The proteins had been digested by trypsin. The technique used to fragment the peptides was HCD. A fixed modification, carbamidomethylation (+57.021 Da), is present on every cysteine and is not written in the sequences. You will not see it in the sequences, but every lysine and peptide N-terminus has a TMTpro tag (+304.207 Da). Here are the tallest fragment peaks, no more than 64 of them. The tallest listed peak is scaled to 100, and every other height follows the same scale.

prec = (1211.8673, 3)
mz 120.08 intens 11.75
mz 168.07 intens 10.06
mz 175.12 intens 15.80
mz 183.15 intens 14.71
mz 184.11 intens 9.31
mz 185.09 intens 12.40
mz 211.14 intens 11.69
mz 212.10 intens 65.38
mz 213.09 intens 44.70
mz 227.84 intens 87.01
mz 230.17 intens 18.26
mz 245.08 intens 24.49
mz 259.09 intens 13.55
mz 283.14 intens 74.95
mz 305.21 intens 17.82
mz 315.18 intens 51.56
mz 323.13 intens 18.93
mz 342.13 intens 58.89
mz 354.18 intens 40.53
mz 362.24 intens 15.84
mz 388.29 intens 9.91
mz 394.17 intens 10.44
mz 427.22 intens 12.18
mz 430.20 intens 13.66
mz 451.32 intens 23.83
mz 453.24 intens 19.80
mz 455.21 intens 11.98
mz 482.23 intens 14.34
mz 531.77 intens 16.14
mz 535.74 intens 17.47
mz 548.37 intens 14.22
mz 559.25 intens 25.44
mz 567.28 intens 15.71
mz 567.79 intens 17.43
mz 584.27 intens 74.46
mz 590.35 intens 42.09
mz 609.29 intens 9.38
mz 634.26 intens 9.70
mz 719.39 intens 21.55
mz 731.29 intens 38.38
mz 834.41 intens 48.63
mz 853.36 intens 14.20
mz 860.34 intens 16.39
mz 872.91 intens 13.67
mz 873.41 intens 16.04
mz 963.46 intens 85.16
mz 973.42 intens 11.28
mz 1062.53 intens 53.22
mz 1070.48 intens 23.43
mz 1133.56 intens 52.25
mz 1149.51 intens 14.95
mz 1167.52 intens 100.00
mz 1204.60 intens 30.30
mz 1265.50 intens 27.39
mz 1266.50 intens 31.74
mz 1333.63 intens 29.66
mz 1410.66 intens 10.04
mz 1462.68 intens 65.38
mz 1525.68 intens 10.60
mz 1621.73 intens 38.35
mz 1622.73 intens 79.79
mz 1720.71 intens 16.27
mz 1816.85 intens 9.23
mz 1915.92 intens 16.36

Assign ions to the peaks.
175.12 y1, 1265.50 y11, 362.24 b1, 590.35 b3, 719.39 b4, 834.41 b5, 963.46 b6, 1062.53 b7, 1133.56 b8, 1204.60 b9, 1333.63 b10, 1462.68 b11, 315.18 y3-H3PO4, 430.20 y4-H3PO4, 559.25 y5-H3PO4, 731.29 y7-H3PO4, 860.34 y8-H3PO4, 973.42 y9-H3PO4, 1070.48 y10-H3PO4, 535.74 y10-H3PO4++, 1167.52 y11-H3PO4, 584.27 y11-H3PO4++, 1621.73 y15-H3PO4, 183.15 internal IP-CO, 184.11 internal PN-CO, 185.09 internal PD-CO, 211.14 internal IP, 212.10 internal PN, 213.09 internal PD, 245.08 internal DE, 259.09 internal EE, 283.14 internal PNA, 342.13 internal PDE, 354.18 internal PNAA, 453.24 internal PNAAV, 455.21 internal PDEI, 609.29 internal PPLEGD, 305.21 whole tag, 1266.50 y11 M+1

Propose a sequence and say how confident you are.
GIDEDEVAAEEPNAAVPDEIPPLEGDEDAS[+79.9663]R
Confidence: 90%